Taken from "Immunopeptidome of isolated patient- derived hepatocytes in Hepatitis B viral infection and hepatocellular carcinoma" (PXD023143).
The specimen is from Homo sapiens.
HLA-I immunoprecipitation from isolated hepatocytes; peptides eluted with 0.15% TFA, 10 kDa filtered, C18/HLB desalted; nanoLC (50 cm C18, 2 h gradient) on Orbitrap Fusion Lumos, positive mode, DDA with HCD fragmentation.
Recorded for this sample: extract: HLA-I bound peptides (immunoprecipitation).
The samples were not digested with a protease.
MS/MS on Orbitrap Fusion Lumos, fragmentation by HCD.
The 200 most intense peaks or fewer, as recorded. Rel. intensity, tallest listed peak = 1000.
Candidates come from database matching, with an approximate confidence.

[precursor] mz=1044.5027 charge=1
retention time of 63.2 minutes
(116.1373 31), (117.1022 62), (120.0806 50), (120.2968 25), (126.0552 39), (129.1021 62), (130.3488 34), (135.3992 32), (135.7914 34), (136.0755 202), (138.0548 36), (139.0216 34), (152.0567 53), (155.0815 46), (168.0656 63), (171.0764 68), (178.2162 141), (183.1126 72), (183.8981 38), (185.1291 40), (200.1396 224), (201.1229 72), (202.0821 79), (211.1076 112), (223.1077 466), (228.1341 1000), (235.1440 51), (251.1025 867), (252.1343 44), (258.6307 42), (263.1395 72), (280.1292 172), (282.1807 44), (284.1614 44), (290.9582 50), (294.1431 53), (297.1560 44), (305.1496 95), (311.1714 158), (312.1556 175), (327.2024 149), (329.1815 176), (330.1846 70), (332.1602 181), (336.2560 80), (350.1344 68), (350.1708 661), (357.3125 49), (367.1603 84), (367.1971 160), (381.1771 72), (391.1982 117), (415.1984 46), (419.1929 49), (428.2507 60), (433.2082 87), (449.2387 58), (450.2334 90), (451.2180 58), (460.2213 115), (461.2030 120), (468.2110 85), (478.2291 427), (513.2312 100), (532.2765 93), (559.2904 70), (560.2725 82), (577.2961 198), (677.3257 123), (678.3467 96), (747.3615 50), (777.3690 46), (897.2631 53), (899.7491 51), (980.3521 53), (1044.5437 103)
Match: SYVQVTSNF [0.99]
Modified residues: none; Calculated mass: 1043.4924 Da; Precursor mass error: +2.9 ppm; Matched intensity: 68%; From protein: AF4/FMR2 family member 4 (AFF4, Q9UHB7); Location: 1095-1103; Species: Homo sapiens
Ion assignments:
280.1292 y2 +NF
367.1603 y3 +S
468.2110 y4 +T
251.1025 b2 +SY
350.1708 b3 +V
478.2291 b4 +Q
577.2961 b5 +V
678.3467 b6 +T
677.3257 y6-H2O
460.2213 b4-H2O
461.2030 b4-NH3
559.2904 b5-H2O
560.2725 b5-NH3
747.3615 b7-H2O
223.1077 a2
450.2334 a4
183.1126 internal VT-H2O
200.1396 internal VQ-CO
201.1229 internal VT
202.0821 internal SN
228.1341 internal VQ
235.1440 internal YV-CO
263.1395 internal YV
311.1714 internal QVT-H2O
327.2024 internal VQV
329.1815 internal QVT
391.1982 internal YVQ
428.2507 internal VQVT
120.0806 immonium F
136.0755 immonium Y
330.1846 internal QVT isotope